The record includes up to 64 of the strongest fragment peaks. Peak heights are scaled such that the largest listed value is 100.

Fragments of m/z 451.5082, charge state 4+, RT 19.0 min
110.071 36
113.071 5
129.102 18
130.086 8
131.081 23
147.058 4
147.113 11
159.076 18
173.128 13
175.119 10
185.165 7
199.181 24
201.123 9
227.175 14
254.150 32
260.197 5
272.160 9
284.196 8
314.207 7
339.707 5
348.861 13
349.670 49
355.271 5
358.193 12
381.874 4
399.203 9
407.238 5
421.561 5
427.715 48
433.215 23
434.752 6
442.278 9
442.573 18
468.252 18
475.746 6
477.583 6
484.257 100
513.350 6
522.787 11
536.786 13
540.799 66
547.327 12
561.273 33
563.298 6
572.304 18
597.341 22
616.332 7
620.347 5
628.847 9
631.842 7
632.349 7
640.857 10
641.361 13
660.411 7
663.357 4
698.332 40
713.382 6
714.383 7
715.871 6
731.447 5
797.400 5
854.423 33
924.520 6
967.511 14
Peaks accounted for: Imm-H = 110.071; y1-H2O = 129.102; y1-NH3 = 130.086; y1 = 147.113; internal TAV-H2O = 254.150; y2 = 260.197; internal TAV = 272.160; b6^2 = 339.707; y3-H2O = 355.271; b10^3 = 358.193; b11^3 = 381.874; y11^3 = 421.561; b4 = 442.278; b9^2 = 468.252; b13^3 = 477.583; b10^2 = 536.786; y4 = 547.327; b11^2 = 572.304; b12^2 = 628.847; y11^2 = 631.842; y11^2 iso1 = 632.349; y5 = 660.411; b13^2 = 715.871; y6 = 731.447
Candidate peptides:
  RITAVHEAGHAIC[Propionamide]LLK	90%
Molecular formula: C79H135N25O21S; Calculated monoisotopic mass: 1801.9985 Da; Precursor mass error: +2.9 ppm; Share of listed intensity explained: 27%; Backbone bonds with an ion: 10 of 15; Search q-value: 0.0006; Measured neutral mass: 1802.004 Da; Order taken from the database: R1-A4, E7-G9

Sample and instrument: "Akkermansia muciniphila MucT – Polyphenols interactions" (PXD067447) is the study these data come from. Source organism: Akkermansia muciniphila ATCC BAA-835. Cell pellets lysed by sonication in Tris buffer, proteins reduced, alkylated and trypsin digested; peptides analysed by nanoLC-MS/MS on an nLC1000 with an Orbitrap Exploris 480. Conditions of this sample: strain: MucT (ATCC BAA-835); material: cells; medium: basal medium; treatment: vehicle control; time: 21 h. Protease: trypsin. The instrument was Orbitrap Exploris 480, and the fragmentation method was HCD.